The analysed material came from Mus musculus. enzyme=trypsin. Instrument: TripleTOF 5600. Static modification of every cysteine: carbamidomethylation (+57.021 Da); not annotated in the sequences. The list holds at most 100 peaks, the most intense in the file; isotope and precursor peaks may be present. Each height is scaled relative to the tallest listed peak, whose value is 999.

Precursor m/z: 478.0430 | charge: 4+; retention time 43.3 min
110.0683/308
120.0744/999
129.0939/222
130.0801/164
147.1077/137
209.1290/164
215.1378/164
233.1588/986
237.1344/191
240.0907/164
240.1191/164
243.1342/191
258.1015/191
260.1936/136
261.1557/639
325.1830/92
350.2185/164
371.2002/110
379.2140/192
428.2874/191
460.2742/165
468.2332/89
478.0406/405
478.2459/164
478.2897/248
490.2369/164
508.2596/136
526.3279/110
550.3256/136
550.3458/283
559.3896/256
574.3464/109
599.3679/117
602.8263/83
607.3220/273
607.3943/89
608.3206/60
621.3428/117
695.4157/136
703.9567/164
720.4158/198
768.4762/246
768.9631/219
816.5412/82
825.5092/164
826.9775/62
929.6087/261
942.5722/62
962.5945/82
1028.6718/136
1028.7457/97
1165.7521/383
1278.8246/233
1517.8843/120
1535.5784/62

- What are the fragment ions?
  260.1936 y2, 261.1557 b2, 379.2140 internal-QIH, 428.2874 internal-KSLV, 508.2596 internal-EQIH, 550.3458 y14^3, 559.3896 y5, 599.3679 y15^3, 695.4157 y12-17^2, 703.9567 y12^2, 768.4762 y13^2, 816.5412 y7, 825.5092 b14^2, 929.6087 y8, 1028.6718 y9, 1165.7521 y10, 1278.8246 y11, 1517.8843 y13-18

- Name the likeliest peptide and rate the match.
  LFLEQIHVLEKSLVLK
Assignment confidence: 99%
Next best: none

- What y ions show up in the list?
  y2, y5, y7, y8, y9, y10, y11, y12, y13, y14 and y15.

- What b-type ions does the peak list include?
  b2 and b14.